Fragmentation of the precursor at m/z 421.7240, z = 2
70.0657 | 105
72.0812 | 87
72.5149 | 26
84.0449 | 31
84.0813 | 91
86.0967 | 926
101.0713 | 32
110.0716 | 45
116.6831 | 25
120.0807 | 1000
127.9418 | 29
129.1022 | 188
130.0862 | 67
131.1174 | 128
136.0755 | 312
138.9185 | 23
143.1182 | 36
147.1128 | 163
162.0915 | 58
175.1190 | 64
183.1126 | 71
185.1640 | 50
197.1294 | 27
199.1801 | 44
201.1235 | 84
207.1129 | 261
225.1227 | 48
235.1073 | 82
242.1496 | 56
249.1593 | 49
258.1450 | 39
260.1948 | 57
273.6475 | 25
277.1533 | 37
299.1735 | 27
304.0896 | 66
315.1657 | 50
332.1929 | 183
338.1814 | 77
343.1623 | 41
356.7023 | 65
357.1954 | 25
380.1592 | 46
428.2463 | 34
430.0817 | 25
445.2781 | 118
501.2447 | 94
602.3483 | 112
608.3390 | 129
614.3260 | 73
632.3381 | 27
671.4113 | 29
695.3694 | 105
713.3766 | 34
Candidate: FSYLGQK - weak / FSYIGQK - weak
Observed mass: 841.433 Da
Annotation under the best match: 84.0449: immonium Q-NH3; 84.0813: immonium K-NH3; 86.0967: immonium L/I; 101.0713: immonium Q; 120.0807: immonium F; 129.1022: y1-H2O; 130.0862: y1-NH3; 136.0755: immonium Y; 147.1128: y1; 207.1129: a2; 235.1073: b2; 249.1593: internal-YL-CO; 258.1450: y2-NH3; 277.1533: internal-YL; 299.1735: internal-LGQ; 315.1657: y3-NH3; 332.1929: y3; 380.1592: b3-H2O; 428.2463: y4-NH3; 445.2781: y4; 608.3390: y5; 695.3694: y6

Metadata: The sample was sourced from Maribacter sp. MAR_2009_72. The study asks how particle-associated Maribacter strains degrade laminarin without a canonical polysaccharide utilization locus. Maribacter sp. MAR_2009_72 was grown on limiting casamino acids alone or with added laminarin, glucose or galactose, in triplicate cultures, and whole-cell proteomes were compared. Conditions of this sample: strain: MAR_2009_72 (DSM 29384); material: cells; medium: HaHa_100V with 0.3 g/L casamino acids; treatment: galactose; dose: 2 g/L; time: harvest at OD600 0.25. Peptides were produced with trypsin as the protease. The fragmentation method was HCD, and the measurements were made on Q Exactive HF.